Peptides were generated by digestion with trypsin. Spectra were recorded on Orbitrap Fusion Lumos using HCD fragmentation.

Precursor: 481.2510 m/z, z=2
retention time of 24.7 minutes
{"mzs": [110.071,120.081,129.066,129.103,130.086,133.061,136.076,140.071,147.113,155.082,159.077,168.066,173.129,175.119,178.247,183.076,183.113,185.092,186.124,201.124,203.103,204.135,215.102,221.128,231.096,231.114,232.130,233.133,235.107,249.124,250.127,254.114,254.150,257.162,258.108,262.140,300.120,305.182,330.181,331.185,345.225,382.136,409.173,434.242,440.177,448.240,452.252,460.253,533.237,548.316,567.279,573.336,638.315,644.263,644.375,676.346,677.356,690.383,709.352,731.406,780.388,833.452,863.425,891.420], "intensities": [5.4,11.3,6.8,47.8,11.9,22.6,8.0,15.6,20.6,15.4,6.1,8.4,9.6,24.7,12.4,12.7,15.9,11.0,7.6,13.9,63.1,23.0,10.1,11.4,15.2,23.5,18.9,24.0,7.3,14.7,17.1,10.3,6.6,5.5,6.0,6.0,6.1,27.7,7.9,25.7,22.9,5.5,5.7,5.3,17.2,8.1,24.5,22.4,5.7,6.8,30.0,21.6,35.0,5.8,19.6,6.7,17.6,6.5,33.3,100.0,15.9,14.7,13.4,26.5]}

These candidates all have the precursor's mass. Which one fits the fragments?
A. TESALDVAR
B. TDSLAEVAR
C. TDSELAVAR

Option A: TESALDVAR. Looking at matched b and y ions, we get 7 for A, 2 for B and 2 for C.

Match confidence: 99%
Marked peaks:
m/z 731.406: y7
m/z 203.103: a2
m/z 175.119: y1
m/z 345.225: y3
m/z 460.253: y4
m/z 573.336: y5
m/z 644.375: y6
m/z 231.096: b2
m/z 300.120: b3-H2O